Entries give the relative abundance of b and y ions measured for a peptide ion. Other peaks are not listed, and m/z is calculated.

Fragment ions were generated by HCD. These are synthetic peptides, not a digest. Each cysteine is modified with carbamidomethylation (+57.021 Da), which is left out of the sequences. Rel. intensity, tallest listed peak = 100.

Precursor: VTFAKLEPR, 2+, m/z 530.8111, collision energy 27
175.119 4 y1
201.123 20 b2
272.172 100 y2
321.700 7 y5^2
348.192 9 b3
357.219 8 y6^2
401.214 13 y3
419.229 13 b4
430.753 80 y7^2
481.277 66 y8^2
514.298 42 y4
547.324 4 b5
642.393 32 y5
660.408 7 b6
713.430 26 y6
789.451 28 b7
860.499 26 y7
961.547 4 y8

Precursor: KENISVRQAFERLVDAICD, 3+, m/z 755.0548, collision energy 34
134.045 16 y1
258.145 3 b2
294.075 100 y2
372.188 2 b3
407.159 4 y3
414.240 2 b7^2
485.272 2 b4
729.894 4 b12^2
786.436 4 b13^2
796.896 2 y13^2
827.473 2 b7
835.970 4 b14^2
889.946 10 y15^2
893.484 82 b15^2
929.003 79 b16^2
946.488 9 y16^2
985.545 59 b17^2
1003.510 25 y17^2
1065.560 3 b18^2
1068.031 28 y18^2

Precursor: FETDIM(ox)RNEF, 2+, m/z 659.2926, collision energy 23
166.086 11 y1
277.118 85 b2
295.129 4 y2
378.166 13 b3
409.172 2 y3
413.200 2 y6^2
493.193 14 b4
512.232 12 b8^2
521.237 26 y8^2
565.273 13 y4
576.753 80 b9^2
585.758 6 y9^2
606.277 8 b5
712.308 31 y5
753.312 4 b6
825.392 19 y6
909.413 6 b7
940.419 28 y7
1023.456 14 b8
1041.467 100 y8
1152.499 9 b9
1170.510 7 y9

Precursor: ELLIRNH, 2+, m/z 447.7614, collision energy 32
156.077 35 y1
243.134 27 b2
270.120 8 y2
270.156 7 y4^2
326.698 26 y5^2
356.218 3 b3
426.221 36 y3
539.305 75 y4
625.403 6 b5
652.389 100 y5
739.446 9 b6
765.473 8 y6

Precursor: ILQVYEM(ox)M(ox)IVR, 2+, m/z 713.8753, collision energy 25
175.119 23 y1
227.175 37 b2
274.187 14 y2
355.234 93 b3
387.271 5 y3
405.696 3 y6^2
454.302 24 b4
487.228 14 y7^2
534.307 8 y4
536.762 3 y8^2
600.791 46 y9^2
617.366 6 b5
657.333 19 y10^2
681.342 18 y5
810.385 36 y6
893.444 1 b7
973.448 100 y7
1040.479 2 b8
1072.517 59 y8
1153.563 3 b9
1200.575 29 y9
1252.632 3 b10
1313.659 2 y10

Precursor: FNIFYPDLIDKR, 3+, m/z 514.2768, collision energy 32
175.119 9 y1
262.119 62 b2
266.166 1 y4^2
303.214 44 y2
322.708 7 y5^2
375.203 14 b3
380.222 4 y6^2
418.241 12 y3
428.748 100 y7^2
510.280 42 y8^2
531.325 13 y4
583.814 7 y9^2
640.356 3 y10^2
644.409 20 y5
759.436 18 y6
856.489 71 y7
1019.552 13 y8
1166.620 7 y9

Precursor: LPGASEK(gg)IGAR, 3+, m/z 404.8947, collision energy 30
175.119 16 y1
208.634 3 y4^2
211.144 4 b2
246.156 6 y2
268.166 1 b3
303.178 100 y3
329.703 5 y5^2
339.203 3 b4
399.211 3 b7^2
416.262 59 y4
426.235 2 b5
437.741 6 y7^2
473.259 6 y8^2
484.264 2 b9^2
501.770 3 y9^2
550.296 37 y10^2
555.277 4 b6
658.399 11 y5
787.442 5 y6
797.415 6 b7
874.474 11 y7
945.511 8 y8
1002.533 15 y9